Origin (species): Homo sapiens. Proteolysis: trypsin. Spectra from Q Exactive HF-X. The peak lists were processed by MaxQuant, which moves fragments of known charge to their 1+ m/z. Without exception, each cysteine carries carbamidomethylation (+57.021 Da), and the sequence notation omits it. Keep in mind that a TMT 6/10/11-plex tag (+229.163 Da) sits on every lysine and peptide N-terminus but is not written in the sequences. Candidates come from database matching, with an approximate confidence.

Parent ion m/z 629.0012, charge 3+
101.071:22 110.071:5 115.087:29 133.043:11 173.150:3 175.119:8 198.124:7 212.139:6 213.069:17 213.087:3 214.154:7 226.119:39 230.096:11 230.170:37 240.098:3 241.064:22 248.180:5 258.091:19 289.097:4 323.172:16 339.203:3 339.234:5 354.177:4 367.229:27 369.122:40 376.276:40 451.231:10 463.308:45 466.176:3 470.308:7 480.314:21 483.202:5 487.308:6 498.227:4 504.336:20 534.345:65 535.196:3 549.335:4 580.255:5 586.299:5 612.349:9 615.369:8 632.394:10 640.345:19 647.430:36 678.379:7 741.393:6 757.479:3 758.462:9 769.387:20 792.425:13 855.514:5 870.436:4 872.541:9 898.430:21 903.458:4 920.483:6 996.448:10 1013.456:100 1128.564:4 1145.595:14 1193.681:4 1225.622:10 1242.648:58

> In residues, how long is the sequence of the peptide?
Residue count: 12.

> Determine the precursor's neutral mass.
The neutral mass is 1883.982 Da, from (m/z − 1.00728) × 3.

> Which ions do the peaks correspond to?
b6+ = 1013.456, y3+ = 534.345, y2+ = 463.308, y1+ = 376.276, PQ internal = 226.119, whole tag = 230.170, y4+ = 647.430, b1+ = 367.229, immonium Q = 101.071, b2+ = 480.314, b5+ = 898.430, b4+ = 769.387, b3+ = 640.345, immonium C(cam) = 133.043, y5-NH3+ = 758.462, a3+ = 612.349, y6+ = 872.541, PQ-CO internal = 198.124, a4+ = 741.393, immonium H = 110.071, a1+ = 339.234, y6-NH3+ = 855.514, b6-H2O++ = 498.227, a5+ = 870.436, PQL internal = 339.203, y5-H2O+ = 757.479, DP internal = 213.087

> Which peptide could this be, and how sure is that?
HLCEEDPQLASK
Assignment confidence: 0.99

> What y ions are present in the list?
y1, y2, y3, y4 and y6.

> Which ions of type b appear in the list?
b1, b2, b3, b4, b5 and b6.

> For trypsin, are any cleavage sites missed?
The peptide contains none.